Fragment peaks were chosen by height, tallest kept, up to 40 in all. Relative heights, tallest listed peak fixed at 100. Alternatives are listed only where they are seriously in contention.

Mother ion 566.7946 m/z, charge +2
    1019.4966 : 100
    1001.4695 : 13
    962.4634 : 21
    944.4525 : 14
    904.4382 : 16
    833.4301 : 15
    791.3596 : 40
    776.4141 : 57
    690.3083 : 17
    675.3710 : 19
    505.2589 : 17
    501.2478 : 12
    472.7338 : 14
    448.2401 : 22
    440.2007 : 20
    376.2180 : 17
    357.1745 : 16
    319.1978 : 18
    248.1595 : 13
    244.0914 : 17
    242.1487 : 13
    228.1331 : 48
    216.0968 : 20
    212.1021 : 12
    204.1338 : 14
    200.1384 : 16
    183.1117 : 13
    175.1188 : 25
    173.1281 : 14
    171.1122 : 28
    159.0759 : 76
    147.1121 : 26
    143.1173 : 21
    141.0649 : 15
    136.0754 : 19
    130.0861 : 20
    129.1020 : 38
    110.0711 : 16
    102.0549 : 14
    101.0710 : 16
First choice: IGE(cam)TNIEATK - 0.65; alternatively (cam)-IGETNIEATK - 0.25
Localization is not certain.
Protein match: Dolichyl-diphosphooligosaccharide--protein glycosyltransferase subunit swp1 (swp1, Q54HG9) | Location: 75-84
What each peak is (first sequence): 102.0549 (immonium E), 129.1020 (y1-H2O+), 130.0861 (y1-NH3+), 143.1173 (a2+), 147.1121 (y1+), 171.1122 (b2+), 200.1384 (internal NI-CO), 216.0968 (internal TN), 228.1331 (internal NI), 244.0914 (internal GE(cam)), 248.1595 (y2+), 319.1978 (y3+), 357.1745 (b3+), 448.2401 (y4+), 472.7338 (y8-H2O++), 501.2478 (y9-H2O++), 675.3710 (y6+), 776.4141 (y7+), 944.4525 (y8-H2O+), 962.4634 (y8+), 1019.4966 (y9+)

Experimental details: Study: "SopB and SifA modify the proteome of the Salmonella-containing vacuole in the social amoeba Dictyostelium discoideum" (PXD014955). Organisms in this study: Dictyostelium discoideum and Salmonella enterica subsp. enterica serovar Typhimurium str. 14028S. Recorded for this sample: fraction: gel slice 4. Digested with trypsin. MS/MS on Q Exactive, fragmentation by HCD.